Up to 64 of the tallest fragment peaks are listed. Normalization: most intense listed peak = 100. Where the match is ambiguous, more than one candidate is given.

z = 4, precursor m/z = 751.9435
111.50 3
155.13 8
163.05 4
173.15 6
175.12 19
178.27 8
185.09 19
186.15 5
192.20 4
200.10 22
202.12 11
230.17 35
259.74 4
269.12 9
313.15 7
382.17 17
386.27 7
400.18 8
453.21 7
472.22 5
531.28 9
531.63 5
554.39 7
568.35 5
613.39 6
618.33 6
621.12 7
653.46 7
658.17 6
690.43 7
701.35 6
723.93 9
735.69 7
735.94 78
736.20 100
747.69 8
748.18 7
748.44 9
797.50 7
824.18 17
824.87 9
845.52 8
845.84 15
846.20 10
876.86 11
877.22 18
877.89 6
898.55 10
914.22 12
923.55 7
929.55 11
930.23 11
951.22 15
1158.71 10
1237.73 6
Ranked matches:
1. [Acetyl]-AAQSAPK[TMT6plex]VVLK[TMT6plex]STTK[TMT6plex]M[Oxidation]SLNER (confidence 90%)
Modifications: acetylation on the N-terminus, a TMT 6/10/11-plex tag on K7, a TMT 6/10/11-plex tag on K11, a TMT 6/10/11-plex tag on K15 and oxidation on M16
Molecular formula: C122[13C]12H233N32[15N]3O39S
Monoisotopic mass: 3003.7359 Da
Error: +3.0 ppm
Bond coverage: 8 of 20
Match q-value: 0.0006
Stretches of unproven order: A1-A2, P6-K11, S12-M16, L18-E20
Marked peaks: 175.12 y1 | 531.28 y4 | 618.33 y5 | 845.52 y16(3+) | 185.09 b2 | 313.15 b3 | 400.18 b4 | 797.50 b11(2+) | 1237.73 b17(2+) | 701.35 y6-CH4SO | 382.17 b4-H2O | 453.21 b5-H2O | 735.94 parent-CH4SO(4+) | 747.69 parent-NH3(4+) | 230.17 whole tag | 736.20 parent-CH4SO(4+)+i

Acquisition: The study covers Homo sapiens and Rattus norvegicus. Digestion protease: Arg-C. Measured on Orbitrap Fusion Lumos (HCD).